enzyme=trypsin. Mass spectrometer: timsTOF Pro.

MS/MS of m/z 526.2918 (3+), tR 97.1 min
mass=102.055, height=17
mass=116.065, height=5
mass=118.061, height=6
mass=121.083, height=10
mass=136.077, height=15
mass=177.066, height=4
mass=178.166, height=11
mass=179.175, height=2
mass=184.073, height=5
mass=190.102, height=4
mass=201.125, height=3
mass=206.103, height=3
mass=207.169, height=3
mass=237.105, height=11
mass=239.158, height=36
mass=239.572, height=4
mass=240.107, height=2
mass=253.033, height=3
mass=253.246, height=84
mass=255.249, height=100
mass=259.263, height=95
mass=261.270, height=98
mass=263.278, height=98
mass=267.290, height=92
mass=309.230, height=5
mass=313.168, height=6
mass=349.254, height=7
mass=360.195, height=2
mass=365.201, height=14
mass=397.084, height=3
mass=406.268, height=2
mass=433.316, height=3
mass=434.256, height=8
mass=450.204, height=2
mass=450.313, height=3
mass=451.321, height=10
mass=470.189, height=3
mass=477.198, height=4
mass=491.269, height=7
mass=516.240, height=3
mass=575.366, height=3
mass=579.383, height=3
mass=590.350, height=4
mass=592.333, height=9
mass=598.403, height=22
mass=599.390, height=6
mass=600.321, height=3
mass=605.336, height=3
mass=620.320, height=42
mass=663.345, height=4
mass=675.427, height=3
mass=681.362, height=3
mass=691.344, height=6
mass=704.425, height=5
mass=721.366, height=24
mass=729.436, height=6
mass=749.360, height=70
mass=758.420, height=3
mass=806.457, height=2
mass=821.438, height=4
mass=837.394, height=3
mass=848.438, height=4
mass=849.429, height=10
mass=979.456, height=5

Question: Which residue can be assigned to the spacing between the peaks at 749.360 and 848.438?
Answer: The peaks are 99.078 apart, matching valine (V) with residue mass 99.068.

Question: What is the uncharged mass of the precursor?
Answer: Taking the proton mass 1.00728 off the m/z and then multiplying by 3 gives 1575.854 Da.

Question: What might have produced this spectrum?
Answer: [TMTpro]-EGEEVMFK[TMTpro]
Match probability: 0.99

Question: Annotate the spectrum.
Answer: 749.360: b4+; 620.320: b3+; 721.366: a4+; 102.055: imm(E); 451.321: y1+; 592.333: a3+; 434.256: b1+; 491.269: b2+; 729.436: y3+; 979.456: b6+; 848.438: b5+; 406.268: a1+

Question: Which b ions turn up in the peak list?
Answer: b1, b2, b3, b4, b5 and b6.

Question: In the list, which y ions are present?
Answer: y1 and y3.

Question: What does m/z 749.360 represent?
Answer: m/z 749.360 = b4+; the first 4 residues (EGEE), charge 1+.

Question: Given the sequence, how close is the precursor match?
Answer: m/z (calc) = 526.2894; error = +4.6 ppm.